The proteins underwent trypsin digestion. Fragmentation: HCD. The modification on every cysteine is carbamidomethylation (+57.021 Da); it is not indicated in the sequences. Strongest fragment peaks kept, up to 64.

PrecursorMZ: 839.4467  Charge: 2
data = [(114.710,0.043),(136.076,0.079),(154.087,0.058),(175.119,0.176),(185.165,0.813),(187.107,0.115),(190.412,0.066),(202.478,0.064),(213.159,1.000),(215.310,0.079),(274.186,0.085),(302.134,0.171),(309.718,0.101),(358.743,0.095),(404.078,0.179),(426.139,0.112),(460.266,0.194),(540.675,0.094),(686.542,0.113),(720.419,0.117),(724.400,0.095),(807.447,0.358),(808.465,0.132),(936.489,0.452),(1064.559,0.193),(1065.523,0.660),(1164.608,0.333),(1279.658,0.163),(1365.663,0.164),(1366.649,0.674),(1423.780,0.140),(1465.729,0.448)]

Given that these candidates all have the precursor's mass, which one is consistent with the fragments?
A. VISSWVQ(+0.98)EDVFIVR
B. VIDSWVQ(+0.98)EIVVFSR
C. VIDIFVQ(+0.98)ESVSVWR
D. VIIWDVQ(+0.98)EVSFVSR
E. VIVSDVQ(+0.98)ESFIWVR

(E)
b and y ion matches: 4 for A, 3 for B, 4 for C, 3 for D and 11 for E.

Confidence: high
Interpreted peaks: y1 = 175.119, y2 = 274.186, y3 = 460.266, y5 = 720.419, y6 = 807.447, y7 = 936.489, y8 = 1065.523, y9 = 1164.608, y11 = 1366.649, y12 = 1465.729, b2 = 213.159, a2 = 185.165, int VS = 187.107, int VSD = 302.134